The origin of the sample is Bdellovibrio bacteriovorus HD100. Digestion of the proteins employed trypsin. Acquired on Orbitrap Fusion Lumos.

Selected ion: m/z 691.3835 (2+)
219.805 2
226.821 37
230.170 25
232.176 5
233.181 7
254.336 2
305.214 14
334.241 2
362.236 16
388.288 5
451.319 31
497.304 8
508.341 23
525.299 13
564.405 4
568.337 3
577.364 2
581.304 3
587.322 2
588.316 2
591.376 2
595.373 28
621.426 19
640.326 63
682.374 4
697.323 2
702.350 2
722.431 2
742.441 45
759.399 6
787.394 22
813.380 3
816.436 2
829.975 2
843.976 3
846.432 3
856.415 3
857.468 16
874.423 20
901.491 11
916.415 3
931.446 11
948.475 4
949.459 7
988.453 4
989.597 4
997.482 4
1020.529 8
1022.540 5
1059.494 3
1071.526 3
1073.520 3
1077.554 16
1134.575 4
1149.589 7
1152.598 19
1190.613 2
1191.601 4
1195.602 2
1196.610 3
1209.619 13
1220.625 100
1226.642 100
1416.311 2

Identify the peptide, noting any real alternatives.
1. [TMTpro]-GYDFSGK[TMTpro], confident, 99%

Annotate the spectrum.
305.214: intact tag | 334.241: a1 | 362.236: b1 | 451.319: y1 | 497.304: a2 | 508.341: y2 | 525.299: b2 | 577.364: y3-H2O | 595.373: y3 | 640.326: b3 | 682.374: precursor-H2O(2+) | 742.441: y4 | 759.399: a4 | 787.394: b4 | 846.432: a5 | 856.415: b5-H2O | 857.468: y5 | 874.423: b5 | 931.446: b6 | 1020.529: y6

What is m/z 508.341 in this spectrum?
Ion y2 is the peak at m/z 508.341: the last 2 residues (GK), charge 1+.

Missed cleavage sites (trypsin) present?
The peptide contains none.